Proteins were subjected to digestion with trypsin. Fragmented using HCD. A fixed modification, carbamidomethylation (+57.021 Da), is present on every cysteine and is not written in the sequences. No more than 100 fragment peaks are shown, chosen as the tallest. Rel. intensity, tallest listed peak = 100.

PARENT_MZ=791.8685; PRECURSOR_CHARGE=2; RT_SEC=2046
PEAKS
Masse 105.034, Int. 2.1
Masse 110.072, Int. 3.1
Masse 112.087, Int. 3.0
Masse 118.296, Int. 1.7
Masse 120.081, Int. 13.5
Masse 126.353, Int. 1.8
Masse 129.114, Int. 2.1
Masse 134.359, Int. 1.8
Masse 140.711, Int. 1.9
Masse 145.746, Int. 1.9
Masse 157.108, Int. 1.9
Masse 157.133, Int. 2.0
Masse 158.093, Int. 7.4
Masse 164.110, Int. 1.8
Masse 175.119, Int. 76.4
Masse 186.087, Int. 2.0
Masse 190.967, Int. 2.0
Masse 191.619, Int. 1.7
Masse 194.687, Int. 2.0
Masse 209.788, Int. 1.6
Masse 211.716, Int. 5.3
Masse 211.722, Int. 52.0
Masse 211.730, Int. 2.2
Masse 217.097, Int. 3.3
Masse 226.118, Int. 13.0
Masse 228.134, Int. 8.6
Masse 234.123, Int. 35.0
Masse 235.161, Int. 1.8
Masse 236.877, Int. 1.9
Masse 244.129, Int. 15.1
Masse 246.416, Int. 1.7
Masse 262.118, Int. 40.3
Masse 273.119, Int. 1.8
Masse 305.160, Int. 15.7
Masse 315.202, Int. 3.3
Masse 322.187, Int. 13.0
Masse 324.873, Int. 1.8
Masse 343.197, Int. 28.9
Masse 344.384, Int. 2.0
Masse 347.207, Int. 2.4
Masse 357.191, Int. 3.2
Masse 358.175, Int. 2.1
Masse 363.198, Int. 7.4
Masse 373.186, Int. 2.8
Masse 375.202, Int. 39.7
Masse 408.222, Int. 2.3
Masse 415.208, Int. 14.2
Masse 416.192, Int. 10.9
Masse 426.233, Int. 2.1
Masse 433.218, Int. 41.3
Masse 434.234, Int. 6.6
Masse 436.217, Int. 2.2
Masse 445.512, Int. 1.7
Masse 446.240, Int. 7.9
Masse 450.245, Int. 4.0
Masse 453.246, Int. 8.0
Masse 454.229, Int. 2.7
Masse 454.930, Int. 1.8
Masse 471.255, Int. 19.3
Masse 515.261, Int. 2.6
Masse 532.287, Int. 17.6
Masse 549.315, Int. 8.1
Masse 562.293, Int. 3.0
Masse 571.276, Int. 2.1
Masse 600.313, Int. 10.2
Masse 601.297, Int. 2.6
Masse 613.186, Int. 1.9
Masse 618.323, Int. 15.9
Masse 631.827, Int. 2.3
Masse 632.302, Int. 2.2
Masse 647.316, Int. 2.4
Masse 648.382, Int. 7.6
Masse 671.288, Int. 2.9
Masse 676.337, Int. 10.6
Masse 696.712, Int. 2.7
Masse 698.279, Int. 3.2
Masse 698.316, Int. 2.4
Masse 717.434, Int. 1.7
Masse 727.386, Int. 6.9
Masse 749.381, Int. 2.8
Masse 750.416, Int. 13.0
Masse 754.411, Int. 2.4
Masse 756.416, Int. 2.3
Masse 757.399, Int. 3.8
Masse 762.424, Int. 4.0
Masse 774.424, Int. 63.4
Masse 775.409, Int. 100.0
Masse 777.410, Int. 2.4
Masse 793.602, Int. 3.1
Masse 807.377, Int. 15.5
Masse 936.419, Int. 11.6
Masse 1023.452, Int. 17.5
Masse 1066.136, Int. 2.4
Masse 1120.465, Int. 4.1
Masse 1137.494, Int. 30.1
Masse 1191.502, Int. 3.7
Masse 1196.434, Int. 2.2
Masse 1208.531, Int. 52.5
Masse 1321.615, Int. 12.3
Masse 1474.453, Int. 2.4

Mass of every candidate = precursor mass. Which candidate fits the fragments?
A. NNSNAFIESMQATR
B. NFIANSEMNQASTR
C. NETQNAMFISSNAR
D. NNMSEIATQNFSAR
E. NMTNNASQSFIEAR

Option B. Matched b and y ion counts: 2 for A, 15 for B, 1 for C, 1 for D and 3 for E.

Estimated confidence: confident
Interpreted peaks:
- y1+, 175.119
- y11+, 1208.531
- b2+, 262.118
- b3+, 375.202
- a2+, 234.123
- y10+, 1137.494
- y9+, 1023.452
- y7+, 807.377
- imm F, 120.081
- y12+, 1321.615
- y8+, 936.419
- y6+, 676.337
- b4+, 446.240
- y3+, 363.198
- y1-NH3+, 158.093
- y4+, 434.234
- y10-NH3+, 1120.465
- y11-NH3+, 1191.502
- b3-H2O+, 357.191
- imm R-NH3, 112.087
- y5+, 562.293
- a3+, 347.207
- b6+, 647.316
- b3-NH3+, 358.175
- imm R, 129.114
- y1-H2O+, 157.108
- internal-ANS, 273.119